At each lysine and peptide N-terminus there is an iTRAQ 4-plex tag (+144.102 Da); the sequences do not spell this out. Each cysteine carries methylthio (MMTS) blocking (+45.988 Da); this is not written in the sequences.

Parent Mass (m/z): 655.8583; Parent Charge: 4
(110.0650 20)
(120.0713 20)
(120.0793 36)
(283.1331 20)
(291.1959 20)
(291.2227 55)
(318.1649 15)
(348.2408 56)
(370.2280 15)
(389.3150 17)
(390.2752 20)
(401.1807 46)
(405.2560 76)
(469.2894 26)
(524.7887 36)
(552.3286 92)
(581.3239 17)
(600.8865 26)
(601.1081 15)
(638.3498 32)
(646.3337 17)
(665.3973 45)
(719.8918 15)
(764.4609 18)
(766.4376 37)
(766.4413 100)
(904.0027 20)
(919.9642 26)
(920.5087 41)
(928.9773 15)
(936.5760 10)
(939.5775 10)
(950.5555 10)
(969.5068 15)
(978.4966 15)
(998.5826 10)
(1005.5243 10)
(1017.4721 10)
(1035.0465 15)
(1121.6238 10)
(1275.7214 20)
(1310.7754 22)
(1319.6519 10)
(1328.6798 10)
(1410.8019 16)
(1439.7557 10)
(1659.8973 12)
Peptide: KFSDPGQLNYPSFSVLFGGK [99%]
PTMs: only the fixed ones
Formula: C115[13C]9H186N27[15N]3O32
Calculated monoisotopic mass: 2619.4062 Da
Bonds covered: 12 of 19
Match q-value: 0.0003
Measured neutral mass: 2619.404 Da
Residues whose order the peaks leave open: K1-D4, P5-G6, P11-S12, F13-S14, G19-K20
Identified fragments: 552.33 y4; 405.26 y3; 348.24 y2; 665.40 y5; 920.51 b6; 766.44 b4; 120.08 imm(F); 524.79 b7++; 638.35 b9++; 919.96 b14-H2O++; 389.32 a1; 581.32 b8++; 719.89 b10++; 928.98 b14++; 969.51 b15-H2O++; 978.50 b15++; 1035.05 b16++; 998.58 y8; 1328.68 y11-NH3

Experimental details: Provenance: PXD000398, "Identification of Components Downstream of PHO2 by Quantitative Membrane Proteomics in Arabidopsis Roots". The origin of the sample is Arabidopsis thaliana. Root membrane proteins were digested with trypsin, labelled with iTRAQ 4-plex and fractionated by SCX. LC-MS/MS ran on a Waters Q-TOF Premier (replicate 1) or an AB SCIEX TripleTOF 5600 (replicates 2 and 3). Sample details: material: root; fraction: SCX fraction 48. Proteins were subjected to digestion with trypsin. Which instrument? TripleTOF 5600.